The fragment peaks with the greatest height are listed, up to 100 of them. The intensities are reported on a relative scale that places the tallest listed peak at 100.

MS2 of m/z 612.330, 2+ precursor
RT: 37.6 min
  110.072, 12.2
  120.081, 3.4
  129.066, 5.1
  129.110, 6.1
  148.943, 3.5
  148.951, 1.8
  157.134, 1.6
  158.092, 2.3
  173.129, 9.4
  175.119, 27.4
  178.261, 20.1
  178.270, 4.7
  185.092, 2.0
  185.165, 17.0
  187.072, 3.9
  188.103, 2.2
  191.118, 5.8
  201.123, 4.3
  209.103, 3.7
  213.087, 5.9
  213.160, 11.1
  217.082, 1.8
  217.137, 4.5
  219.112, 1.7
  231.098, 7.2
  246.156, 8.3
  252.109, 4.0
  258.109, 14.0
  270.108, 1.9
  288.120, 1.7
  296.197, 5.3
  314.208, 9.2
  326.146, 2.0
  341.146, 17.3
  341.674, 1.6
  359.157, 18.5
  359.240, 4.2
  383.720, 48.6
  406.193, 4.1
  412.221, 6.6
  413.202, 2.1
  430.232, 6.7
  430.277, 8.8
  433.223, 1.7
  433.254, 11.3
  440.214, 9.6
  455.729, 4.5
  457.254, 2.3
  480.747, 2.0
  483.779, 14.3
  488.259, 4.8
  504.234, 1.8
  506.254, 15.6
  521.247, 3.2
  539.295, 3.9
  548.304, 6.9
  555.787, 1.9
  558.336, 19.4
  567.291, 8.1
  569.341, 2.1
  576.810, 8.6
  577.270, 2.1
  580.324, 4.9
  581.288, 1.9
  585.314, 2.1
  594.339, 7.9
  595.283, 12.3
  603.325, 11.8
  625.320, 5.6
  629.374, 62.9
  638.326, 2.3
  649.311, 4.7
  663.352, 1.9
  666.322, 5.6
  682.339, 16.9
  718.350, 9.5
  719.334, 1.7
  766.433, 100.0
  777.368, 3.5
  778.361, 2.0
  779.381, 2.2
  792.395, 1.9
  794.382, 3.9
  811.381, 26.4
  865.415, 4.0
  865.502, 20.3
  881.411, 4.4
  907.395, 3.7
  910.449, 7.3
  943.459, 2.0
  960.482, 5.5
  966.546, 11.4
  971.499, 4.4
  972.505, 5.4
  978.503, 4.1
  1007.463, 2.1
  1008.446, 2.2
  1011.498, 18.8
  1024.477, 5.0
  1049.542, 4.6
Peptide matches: {"AGETVHAQALAR": "99%"}
Elemental formula: C51H86N18O17
Matched intensity: 62%
Backbone bonds with an ion: 11 of 11
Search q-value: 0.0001
Taxon: Rhizobium etli
Precursor neutral mass: 1222.645 Da
Residues the ladder does not order: none
Fragment ions:
imm H	110.07
b2	129.07
y1-NH3	158.09
int TV-CO	173.13
y1	175.12
int GE	187.07
int TV	201.12
int HA	209.10
int ET-H2O	213.09
int ET	231.10
y2	246.16
b3	258.11
int GET-H2O	270.11
int GET	288.12
b4-H2O	341.15
b4	359.16
y3	359.24
y7(2+)	383.72
y4	430.28
y8(2+)	433.25
b5-H2O	440.21
b10-H2O(2+)	480.75
y9(2+)	483.78
y10-H2O(2+)	539.30
y10(2+)	548.30
y5	558.34
a6	567.29
y11(2+)	576.81
b6-H2O	577.27
b6	595.28
prec-H2O(2+)	603.33
y6	629.37
a7	638.33
b7	666.32
y7	766.43
b8	794.38
b9	865.42
y8	865.50
y9	966.55
b10	978.50
b11	1049.54

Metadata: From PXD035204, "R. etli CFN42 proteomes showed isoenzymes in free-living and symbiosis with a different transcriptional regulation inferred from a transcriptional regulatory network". This one is from Rhizobium etli CFN 42. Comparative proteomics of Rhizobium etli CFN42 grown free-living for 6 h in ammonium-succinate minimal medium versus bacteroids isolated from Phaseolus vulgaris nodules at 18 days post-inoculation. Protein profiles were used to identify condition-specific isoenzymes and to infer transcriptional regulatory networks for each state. Recorded for this sample: strain: CFN42; material: free-living cells; setting: free-living culture; time: 6 h growth; medium: minimal medium with ammonium chloride and succinate. The protease here was trypsin. How were the spectra acquired? On LTQ, using HCD.